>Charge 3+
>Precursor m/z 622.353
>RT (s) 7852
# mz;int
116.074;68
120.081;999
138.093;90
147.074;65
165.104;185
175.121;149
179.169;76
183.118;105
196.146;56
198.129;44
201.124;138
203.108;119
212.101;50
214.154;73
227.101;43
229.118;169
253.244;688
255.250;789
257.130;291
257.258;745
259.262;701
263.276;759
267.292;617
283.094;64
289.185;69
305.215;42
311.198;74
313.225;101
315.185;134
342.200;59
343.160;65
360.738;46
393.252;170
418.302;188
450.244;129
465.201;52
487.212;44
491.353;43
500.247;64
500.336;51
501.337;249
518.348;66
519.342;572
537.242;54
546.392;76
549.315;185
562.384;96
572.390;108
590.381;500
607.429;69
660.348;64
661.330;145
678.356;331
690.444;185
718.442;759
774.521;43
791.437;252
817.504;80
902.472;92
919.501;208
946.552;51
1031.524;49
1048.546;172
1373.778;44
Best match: (tmtpro)-LTAQVEQLEVFQR
Probability: 0.99
Runners-up: nothing close
Modifications: a TMTpro tag on the N-terminus
Monoisotopic mass: 1864.0379 Da
Matched intensity: 46%
Cleavages seen: 11 of 12
Observed mass: 1864.037 Da
Peak annotations:
120.08 immonium F
175.12 y1
201.12 int(VE-CO)
229.12 int(VE)
305.22 tag ion
342.20 int(LEV)
418.30 b1
450.24 y3
491.35 a2
501.34 b2-H2O
519.34 b2
549.32 y4
562.38 a3
590.38 b3
660.35 y5-H2O
661.33 y5-NH3
678.36 y5
690.44 a4
718.44 b4
791.44 y6
817.50 b5
902.47 y7-NH3
919.50 y7
946.55 b6
1031.52 y8-NH3
1048.55 y8

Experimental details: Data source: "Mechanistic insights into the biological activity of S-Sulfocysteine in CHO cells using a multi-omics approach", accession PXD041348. The sample originates from Cricetulus griseus. The sample: run type: fraction series; strain: CHO-K1 GS; material: cells; extract: tryptic peptides, high pH reversed-phase fraction; fraction: fraction 3. Peptides were generated by digestion with trypsin. Tandem mass spectra were obtained on timsTOF Pro.